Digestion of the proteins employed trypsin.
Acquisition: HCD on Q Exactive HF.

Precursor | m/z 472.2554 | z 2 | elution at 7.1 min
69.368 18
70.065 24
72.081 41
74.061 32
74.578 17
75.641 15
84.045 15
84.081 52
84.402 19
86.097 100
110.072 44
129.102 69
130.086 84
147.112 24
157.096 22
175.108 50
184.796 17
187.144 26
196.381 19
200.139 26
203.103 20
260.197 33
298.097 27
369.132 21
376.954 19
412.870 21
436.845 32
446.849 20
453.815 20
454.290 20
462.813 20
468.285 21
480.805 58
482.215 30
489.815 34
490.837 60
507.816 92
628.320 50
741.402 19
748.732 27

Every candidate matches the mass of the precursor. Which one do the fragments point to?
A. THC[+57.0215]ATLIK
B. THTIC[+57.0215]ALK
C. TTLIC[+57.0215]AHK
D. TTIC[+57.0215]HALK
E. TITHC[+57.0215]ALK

Chosen: D (TTIC[+57.0215]HALK).

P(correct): 99%
Fragment matches:
m/z 74.061: a1
m/z 84.081: imm(K-NH3)
m/z 86.097: imm(L/I)
m/z 110.072: imm(H)
m/z 129.102: y1-H2O
m/z 130.086: y1-NH3
m/z 147.112: y1
m/z 175.108: a2
m/z 203.103: b2
m/z 260.197: y2
m/z 369.132: int(C[+57.0215]HA)
m/z 468.285: y4
m/z 482.215: int(IC[+57.0215]HA)
m/z 628.320: y5
m/z 741.402: y6